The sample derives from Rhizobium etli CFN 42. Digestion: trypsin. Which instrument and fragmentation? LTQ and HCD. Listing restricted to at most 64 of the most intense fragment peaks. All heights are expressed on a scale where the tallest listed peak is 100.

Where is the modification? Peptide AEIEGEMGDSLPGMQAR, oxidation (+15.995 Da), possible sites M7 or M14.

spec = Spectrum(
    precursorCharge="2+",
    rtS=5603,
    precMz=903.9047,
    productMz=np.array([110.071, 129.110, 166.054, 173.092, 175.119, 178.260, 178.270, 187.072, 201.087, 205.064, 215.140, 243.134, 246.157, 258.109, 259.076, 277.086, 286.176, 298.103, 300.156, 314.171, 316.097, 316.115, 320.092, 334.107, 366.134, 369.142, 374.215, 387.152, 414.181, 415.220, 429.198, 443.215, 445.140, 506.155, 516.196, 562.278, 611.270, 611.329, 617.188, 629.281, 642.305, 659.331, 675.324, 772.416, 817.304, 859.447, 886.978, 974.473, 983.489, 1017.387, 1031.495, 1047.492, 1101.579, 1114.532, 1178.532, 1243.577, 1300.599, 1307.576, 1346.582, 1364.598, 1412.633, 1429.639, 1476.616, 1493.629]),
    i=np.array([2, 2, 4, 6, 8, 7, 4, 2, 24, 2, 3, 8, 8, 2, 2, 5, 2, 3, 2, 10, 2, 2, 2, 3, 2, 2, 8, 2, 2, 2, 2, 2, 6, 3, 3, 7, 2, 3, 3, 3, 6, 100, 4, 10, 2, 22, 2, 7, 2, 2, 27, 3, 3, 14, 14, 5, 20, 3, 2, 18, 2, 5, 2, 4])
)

Localization to M7 is in line with y6 at 659.331, y8 at 859.447 and y10 at 1031.495; localization to M14 is not. The site is M7: AEIEGEM[+15.9949]GDSLPGMQAR.

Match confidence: 0.99
Peak assignments:
173.092	a2
175.119	y1
187.072	int. EG
201.087	b2
205.064	int. M[+15.9949]G
215.140	int. EI-CO
243.134	int. EI
246.157	y2
259.076	int. EM[+15.9949]-H2O
277.086	int. EM[+15.9949]
286.176	a3
298.103	int. EGE-H2O
300.156	int. IEG
314.171	b3
316.097	int. GEM[+15.9949]-H2O
316.115	int. EGE
320.092	int. M[+15.9949]GD
334.107	int. GEM[+15.9949]
374.215	y3
414.181	int. PGMQ
415.220	a4
429.198	int. EIEG
443.215	b4
562.278	y5
611.270	b6-H2O
629.281	b6
642.305	y6-NH3
659.331	y6
772.416	y7
859.447	y8
974.473	y9
1017.387	b10-H2O
1031.495	y10
1114.532	y11-CH4SO
1178.532	y11
1243.577	y12-CH4SO
1300.599	y13-CH4SO
1307.576	y12
1346.582	y13-H2O
1364.598	y13
1429.639	y14-CH4SO
1476.616	y14-NH3
1493.629	y14